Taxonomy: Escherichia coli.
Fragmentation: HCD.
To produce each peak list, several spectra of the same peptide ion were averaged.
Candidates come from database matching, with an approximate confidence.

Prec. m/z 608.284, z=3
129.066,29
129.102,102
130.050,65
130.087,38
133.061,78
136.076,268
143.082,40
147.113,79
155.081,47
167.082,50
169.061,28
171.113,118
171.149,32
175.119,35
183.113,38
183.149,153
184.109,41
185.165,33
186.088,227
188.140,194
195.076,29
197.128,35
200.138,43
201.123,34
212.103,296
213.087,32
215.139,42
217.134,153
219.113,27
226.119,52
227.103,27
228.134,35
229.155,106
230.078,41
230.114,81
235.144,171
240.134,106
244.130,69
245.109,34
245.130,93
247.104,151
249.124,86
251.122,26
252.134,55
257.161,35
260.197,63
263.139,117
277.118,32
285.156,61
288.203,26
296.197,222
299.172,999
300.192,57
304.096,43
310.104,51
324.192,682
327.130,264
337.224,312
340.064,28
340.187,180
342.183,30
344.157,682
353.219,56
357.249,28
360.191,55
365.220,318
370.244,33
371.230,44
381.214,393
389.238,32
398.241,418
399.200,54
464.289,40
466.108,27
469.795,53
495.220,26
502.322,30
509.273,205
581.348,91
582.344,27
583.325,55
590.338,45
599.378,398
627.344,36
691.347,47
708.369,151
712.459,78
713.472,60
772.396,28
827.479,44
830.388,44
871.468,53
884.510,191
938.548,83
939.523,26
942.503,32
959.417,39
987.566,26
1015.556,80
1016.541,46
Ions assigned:
147.113  y1 +K
260.197  y2 +I
389.238  y3 +E
502.322  y4 +L
599.378  y5 +P
300.192  y5++
712.459  y6 +I
827.479  y7 +D
884.510  y8 +G
1015.556  y9 +M
466.108  b2 +GC[Glutathione]
129.102  y1-H2O
130.087  y1-NH3
371.230  y3-H2O
582.344  y5-NH3
713.472  y6 13C
Putative peptide: GC[Glutathione]LTQMGDIPLEIK - 90%
Molecular formula: C75H127N19O27S3; Calculated mass: 1821.8311 Da; Matched intensity: 12%; Bond coverage: 10 of 13; Order taken from the database: G1-C2, L3-Q5